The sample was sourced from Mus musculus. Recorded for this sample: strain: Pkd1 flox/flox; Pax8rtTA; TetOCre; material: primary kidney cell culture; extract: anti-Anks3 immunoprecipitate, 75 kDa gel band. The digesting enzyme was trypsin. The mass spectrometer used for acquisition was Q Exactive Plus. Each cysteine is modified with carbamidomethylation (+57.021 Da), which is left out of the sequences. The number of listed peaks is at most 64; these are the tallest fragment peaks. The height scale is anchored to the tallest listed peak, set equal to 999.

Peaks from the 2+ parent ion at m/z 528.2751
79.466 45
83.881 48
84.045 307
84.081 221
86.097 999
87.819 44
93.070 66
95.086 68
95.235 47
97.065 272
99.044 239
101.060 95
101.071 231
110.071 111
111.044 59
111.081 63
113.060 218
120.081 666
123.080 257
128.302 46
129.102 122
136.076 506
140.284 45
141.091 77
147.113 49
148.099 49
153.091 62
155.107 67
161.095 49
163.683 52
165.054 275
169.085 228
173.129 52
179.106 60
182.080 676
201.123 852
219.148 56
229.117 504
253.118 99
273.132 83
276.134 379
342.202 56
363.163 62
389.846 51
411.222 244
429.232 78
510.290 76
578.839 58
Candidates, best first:
#1 DLLSVFQAY (prob. 99%)
Theoretical neutral mass: 1054.5335 Da
Precursor mass error: +2.0 ppm
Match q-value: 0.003
From protein: Epithelial splicing regulatory protein 2 (Esrp2, Q8K0G8)
Protein's organism: Mus musculus
Order not shown by the fragments: D1-L2, V5-Q7
What each peak is:
immonium Q-NH3	84.05
immonium L/I	86.10
immonium Q	101.07
immonium F	120.08
immonium Y	136.08
y1	182.08
a2	201.12
b2	229.12
y2	253.12
int FQ	276.13
b3	342.20
y3-H2O	363.16
b4-H2O	411.22
b4	429.23
b5-H2O	510.29